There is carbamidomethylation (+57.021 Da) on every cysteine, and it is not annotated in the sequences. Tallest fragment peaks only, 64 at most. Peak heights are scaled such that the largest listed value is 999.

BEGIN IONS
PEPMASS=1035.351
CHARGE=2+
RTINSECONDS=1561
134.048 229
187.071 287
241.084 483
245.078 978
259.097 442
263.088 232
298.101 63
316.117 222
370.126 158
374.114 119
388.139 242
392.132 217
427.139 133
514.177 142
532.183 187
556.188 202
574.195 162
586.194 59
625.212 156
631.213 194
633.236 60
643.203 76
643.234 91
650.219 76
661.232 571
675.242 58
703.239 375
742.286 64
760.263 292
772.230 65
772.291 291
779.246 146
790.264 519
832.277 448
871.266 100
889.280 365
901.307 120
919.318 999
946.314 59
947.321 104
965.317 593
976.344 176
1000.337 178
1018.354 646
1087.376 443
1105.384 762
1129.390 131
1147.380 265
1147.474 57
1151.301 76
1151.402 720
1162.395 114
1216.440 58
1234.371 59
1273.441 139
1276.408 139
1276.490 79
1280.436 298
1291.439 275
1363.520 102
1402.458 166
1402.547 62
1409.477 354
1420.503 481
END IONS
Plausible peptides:
1. GEESEEEEGEGEEEEEED (confidence 0.99)
Formula: C78H112N18O48
Monoisotopic mass: 2068.6876 Da
Bonds covered: 13 of 17
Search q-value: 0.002
Neutral mass: 2068.687 Da
Stretches of unproven order: G1-E2, S4-E5, E17-D18
Ions assigned: b8 = 919.318; y2-H2O = 245.078; b10 = 1105.384; y10 = 1151.402; y8 = 965.317; b6 = 661.232; b7 = 790.264; b13 = 1420.503; b10-H2O = 1087.376; y12 = 1409.477; y11 = 1280.436; b2 = 187.071; b12 = 1291.439; int(EEE) = 388.139; y2 = 263.088; b3 = 316.117; y3 = 392.132; b5 = 532.183; b9 = 976.344; b13-H2O = 1402.458; int(EEE-H2O) = 370.126; y6 = 779.246; b5-H2O = 514.177; b12-H2O = 1273.441; b8-H2O = 901.307; y3-H2O = 374.114; b11 = 1162.395; y8-H2O = 947.321; y5 = 650.219; b3-H2O = 298.101; a6 = 633.236

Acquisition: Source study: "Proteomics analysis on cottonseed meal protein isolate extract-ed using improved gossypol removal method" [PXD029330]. The sample was sourced from Gossypium hirsutum. Sample conditions: material: cottonseed meal protein isolate; treatment: gossypol removal (phosphoric acid in ethanol). The protease used was trypsin. The mass spectrometer used for acquisition was TripleTOF 6600.